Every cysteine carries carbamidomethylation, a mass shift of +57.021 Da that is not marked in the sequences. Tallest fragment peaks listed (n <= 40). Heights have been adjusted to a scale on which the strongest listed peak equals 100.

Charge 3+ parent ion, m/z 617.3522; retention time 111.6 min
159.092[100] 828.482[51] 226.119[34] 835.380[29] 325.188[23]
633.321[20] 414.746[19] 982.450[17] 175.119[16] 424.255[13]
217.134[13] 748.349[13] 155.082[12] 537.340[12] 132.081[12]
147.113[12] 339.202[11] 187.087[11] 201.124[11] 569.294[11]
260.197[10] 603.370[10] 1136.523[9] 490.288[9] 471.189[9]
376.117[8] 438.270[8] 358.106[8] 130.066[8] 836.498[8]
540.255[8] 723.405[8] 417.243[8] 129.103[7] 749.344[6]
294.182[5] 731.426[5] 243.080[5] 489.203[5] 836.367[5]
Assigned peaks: y1 +K (147.113), y2 +I (260.197), y4 +TE (490.288), y5 +I (603.370), y6 +Q (731.426), y7 +P (828.482), y7++ (414.746), b3 +LPQ (339.202), b4 +V (438.270), b5 +V (537.340), y1-H2O (129.103), int. PQ (226.119), int. PQV (325.188), int. PQVV (424.255), int. PQITE (569.294), W immonium (159.092)
Putative IDs:
#1 LPQVVVEAWPQITEIK [0.99]
Modified residues: none
Elemental formula: C87H140N20O24
Calculated mass: 1849.0349 Da
Precursor mass error: -0.1 ppm
Explained intensity: 57%
Protein: ParB-like partition protein (Pden_5036, A1BC52)
Residues: 198-213
Species: Paracoccus denitrificans
Stretches of unproven order: L1-Q3, V6-W9, T13-E14
Likely co-fragmented peptide: EMDLILGPFSDSELER [z=3] - y1 (175.119), b3 (376.117), y3 (417.243), b4 (489.203), y5 (633.321), y6 (748.349), y7 (835.380), y8 (982.450), y10 (1136.523)

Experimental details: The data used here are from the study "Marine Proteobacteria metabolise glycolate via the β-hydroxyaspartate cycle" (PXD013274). Derived from Paracoccus denitrificans PD1222. The peptides result from digestion with trypsin. Run on Q Exactive.